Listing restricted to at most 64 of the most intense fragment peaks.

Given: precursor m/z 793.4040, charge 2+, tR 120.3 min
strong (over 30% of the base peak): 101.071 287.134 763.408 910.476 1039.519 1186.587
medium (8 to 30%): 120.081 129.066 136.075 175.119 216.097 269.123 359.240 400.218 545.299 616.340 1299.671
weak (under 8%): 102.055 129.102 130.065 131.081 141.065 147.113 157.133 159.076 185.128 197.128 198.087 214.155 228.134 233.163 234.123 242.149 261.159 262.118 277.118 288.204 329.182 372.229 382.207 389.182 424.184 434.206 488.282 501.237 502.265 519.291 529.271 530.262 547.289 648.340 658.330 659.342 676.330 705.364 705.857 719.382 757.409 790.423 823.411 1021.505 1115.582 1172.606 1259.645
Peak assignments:
175.119 → y1
288.204 → y2
359.240 → y3
488.282 → y4
545.299 → y5
616.340 → y6
763.408 → y7
382.207 → y7^2
910.476 → y8
1039.519 → y9
1186.587 → y10
1299.671 → y11
159.076 → b2
287.134 → b3
400.218 → b4
547.289 → b5
676.330 → b6
1021.505 → y9-H2O
705.364 → y12-H2O^2
705.857 → y12-NH3^2
141.065 → b2-H2O
269.123 → b3-H2O
529.271 → b5-H2O
530.262 → b5-NH3
131.081 → a2
519.291 → a5
129.066 → int AG
157.133 → int AL-CO
185.128 → int AL
198.087 → int SQ-H2O
214.155 → int QI-CO
216.097 → int SQ
233.163 → int IF-CO
242.149 → int QI
261.159 → int IF
277.118 → int FE
329.182 → int SQI
424.184 → int FEF
101.071 → Imm-Q
102.055 → Imm-E
120.081 → Imm-F
Proposed sequence: ASQIFEFFAGEALR
Chance of being right: 0.99
Precursor mass error: -0.1 ppm
Share of listed intensity explained: 88%
Backbone bonds with an ion: 12 of 13
Observed mass: 1584.793 Da
Residues whose order the peaks leave open: A1-S2

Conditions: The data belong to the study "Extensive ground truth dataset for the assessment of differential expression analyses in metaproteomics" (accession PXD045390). Peptides were generated by digestion with trypsin. Instrument used: Orbitrap Exploris 480. Fragmentation used: HCD.